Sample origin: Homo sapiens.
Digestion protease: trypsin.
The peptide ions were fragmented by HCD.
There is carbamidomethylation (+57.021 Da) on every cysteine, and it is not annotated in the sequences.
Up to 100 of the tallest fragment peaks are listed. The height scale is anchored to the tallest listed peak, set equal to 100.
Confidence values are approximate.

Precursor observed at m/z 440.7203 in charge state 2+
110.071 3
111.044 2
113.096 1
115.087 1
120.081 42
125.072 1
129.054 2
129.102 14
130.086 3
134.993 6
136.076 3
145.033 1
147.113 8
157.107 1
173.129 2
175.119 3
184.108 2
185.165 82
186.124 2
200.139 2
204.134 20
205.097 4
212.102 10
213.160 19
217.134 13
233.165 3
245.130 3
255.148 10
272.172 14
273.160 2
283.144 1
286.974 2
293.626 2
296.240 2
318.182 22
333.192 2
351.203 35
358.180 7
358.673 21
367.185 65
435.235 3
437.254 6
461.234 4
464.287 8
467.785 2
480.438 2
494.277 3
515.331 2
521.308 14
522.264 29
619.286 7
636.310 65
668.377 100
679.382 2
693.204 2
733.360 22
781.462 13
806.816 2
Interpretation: FPNSYPR (prob. 0.99)
Mods: none
Elemental formula: C41H57N11O11
Theoretical neutral mass: 879.4239 Da
Cleavages seen: 6 of 6
From protein: Platelet-derived growth factor D (PDGFD, Q9GZP0)
Protein positions: 69-75
Protein's organism: Homo sapiens
Neutral mass: 879.426 Da
Assignments:
- 120.081: immonium F
- 136.076: immonium Y
- 157.107: y1-18
- 175.119: y1
- 184.108: int(PN-28)
- 212.102: int(PN)
- 217.134: a2
- 245.130: b2
- 255.148: y2-17
- 272.172: y2
- 358.180: y6-18^2
- 358.673: y6-17^2
- 367.185: y6^2
- 435.235: y3
- 522.264: y4
- 619.286: y5-17
- 636.310: y5
- 733.360: y6